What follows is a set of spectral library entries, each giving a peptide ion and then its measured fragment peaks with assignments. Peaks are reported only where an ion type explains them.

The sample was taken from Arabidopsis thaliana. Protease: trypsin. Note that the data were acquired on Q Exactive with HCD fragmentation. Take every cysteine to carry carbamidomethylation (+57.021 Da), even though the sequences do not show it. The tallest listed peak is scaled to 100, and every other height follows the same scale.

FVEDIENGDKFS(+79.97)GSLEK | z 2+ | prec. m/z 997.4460
219.15 <16%> (a2)
247.14 <12%> (b2)
258.14 <4%> (y2-H2O)
276.16 <4%> (y2)
376.19 <5%> (b3)
389.24 <3%> (y3)
491.21 <11%> (b4)
533.29 <5%> (y5)
576.30 <4%> (a5)
604.30 <4%> (b5)
703.35 <3%> (y13-H3PO4 2+)
733.34 <3%> (b6)
749.38 <5%> (y7-H3PO4)
752.34 <4%> (y13 2+)
760.86 <4%> (y14-H3PO4 2+)
825.39 <8%> (y15-H3PO4 2+)
874.37 <4%> (y15 2+)
877.48 <5%> (y8-H3PO4)
948.46 <100%> (precursor-H3PO4 2+)
988.44 <5%> (precursor-H2O 2+)
988.94 <8%> (precursor-NH3 2+)
1049.53 <4%> (y10-H3PO4)
1163.57 <5%> (y11-H3PO4)
1261.54 <4%> (y11)
1292.61 <8%> (y12-H3PO4)
1649.77 <4%> (y15-H3PO4)
Confidence: 99%